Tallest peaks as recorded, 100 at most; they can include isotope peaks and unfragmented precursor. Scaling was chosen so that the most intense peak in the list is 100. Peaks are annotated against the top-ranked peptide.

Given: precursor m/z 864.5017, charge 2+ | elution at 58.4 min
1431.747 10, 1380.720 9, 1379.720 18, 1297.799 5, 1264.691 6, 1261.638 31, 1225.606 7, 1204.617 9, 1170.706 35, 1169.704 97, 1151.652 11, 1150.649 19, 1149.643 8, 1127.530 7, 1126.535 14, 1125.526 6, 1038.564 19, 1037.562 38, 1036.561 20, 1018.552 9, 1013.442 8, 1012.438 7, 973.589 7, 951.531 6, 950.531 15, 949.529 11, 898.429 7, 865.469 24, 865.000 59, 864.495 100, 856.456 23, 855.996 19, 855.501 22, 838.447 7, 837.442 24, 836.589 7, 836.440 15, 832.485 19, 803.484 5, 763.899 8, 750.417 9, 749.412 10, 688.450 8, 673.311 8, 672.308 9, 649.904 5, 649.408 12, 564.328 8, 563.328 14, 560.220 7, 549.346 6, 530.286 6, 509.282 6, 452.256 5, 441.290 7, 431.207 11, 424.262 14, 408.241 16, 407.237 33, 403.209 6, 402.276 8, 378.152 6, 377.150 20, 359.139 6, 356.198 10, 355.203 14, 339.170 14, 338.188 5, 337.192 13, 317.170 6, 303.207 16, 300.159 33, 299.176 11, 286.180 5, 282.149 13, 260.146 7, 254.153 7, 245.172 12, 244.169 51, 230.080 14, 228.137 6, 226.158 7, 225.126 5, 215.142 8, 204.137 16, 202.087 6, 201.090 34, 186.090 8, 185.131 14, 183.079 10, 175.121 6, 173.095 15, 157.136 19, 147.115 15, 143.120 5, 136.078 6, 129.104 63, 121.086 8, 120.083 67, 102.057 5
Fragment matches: 102.057: a(1), 175.121: y(1), 215.142: a(2), 225.126: b(2)-H2O, 282.149: b(3)-H2O, 300.159: b(3), 649.408: y(12)++, 649.904: y(12)++ iso1, 688.450: y(6), 855.501: precursor-H2O++, 855.996: precursor-H2O++ iso1, 864.495: precursor++, 865.000: precursor++ iso1, 973.589: y(9), 1169.704: y(11), 1170.706: y(11) iso1, 1297.799: y(12)
Assignment: ELGMKPVAVDLISSLR [90%]
Molecular formula: C76H134N20O23S | Calculated mass: 1726.9651 Da | Matched intensity: 28% | Source protein: Potassium-dependent GTPase involved in ribosome 30S assembly (yqeH, A0A1D2KYZ3) | Protein positions: 129-144 | Organism: Brochothrix thermosphacta | Precursor neutral mass: 1726.989 Da | Residues the ladder does not order: E1-G3, P6-V7, A8-D10, L11-L15
Apparently also in the isolation window: EAFNNLSLSWGVYPK, 2+, precursor 862.94. Ions: 147.115: y(1), 201.090: b(2), 244.169: y(2), 407.237: y(3), 563.328: y(5), 749.412: y(6), 836.440: y(7), 949.529: y(8), 1036.561: y(9), 1149.643: y(10)

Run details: The sample: material: bacterial cells; medium: meat simulation medium; time: exponential growth phase. enzyme=trypsin. Fragment spectra were generated by HCD and measured on Q Exactive HF-X.